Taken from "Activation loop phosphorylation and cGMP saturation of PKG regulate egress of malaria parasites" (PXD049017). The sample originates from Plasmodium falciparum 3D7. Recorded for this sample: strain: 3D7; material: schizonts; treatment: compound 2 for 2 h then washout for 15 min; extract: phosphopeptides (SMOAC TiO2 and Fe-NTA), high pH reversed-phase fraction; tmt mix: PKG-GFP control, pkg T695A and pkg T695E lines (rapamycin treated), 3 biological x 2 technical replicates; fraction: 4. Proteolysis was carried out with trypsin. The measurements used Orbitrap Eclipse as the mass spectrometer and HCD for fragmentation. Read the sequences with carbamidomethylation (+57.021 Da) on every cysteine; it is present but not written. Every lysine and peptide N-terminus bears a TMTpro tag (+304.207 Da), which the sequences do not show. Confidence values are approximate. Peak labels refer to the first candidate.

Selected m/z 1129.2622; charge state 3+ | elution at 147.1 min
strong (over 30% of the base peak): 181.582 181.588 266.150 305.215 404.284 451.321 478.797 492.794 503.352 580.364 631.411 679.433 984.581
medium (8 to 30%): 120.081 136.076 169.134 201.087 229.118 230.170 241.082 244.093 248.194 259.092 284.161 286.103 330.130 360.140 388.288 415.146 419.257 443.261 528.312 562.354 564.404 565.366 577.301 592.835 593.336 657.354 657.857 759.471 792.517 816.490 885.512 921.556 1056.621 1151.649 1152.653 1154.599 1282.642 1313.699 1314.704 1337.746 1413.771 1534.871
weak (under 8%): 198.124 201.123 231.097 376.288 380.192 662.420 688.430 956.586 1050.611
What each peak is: 451.321 [y1] | 580.364 [y2] | 503.352 [b2] | 984.581 [b7-H3PO4] | 679.433 [y3] | 305.215 [intact tag] | 631.411 [b3] | 404.284 [b1] | 266.150 [internal PVS-H2O] | 885.512 [b6-H3PO4] | 759.471 [b4] | 792.517 [y4] | 360.140 [internal TEE] | 1314.704 [b10-H3PO4 isotope] | 284.161 [internal PVS] | 1313.699 [b10-H3PO4] | 1151.649 [y7] | 1337.746 [y9] | 330.130 [internal AEE] | 816.490 [b5] | 562.354 [y2-H2O] | 1282.642 [b9] | 921.556 [y5] | 376.288 [a1] | 1050.611 [y6]
Assignment: VVQQGS(ph)VAEEVVENPVSVTEEIVEK
How sure: near certain
Runners-up: nothing close
Modified residues: phosphorylation on S6
Chemical formula: C132[13C]14H244N31[15N]4O53P
Monoisotopic mass: 3384.7562 Da
Matched intensity: 49%
Precursor neutral mass: 3384.765 Da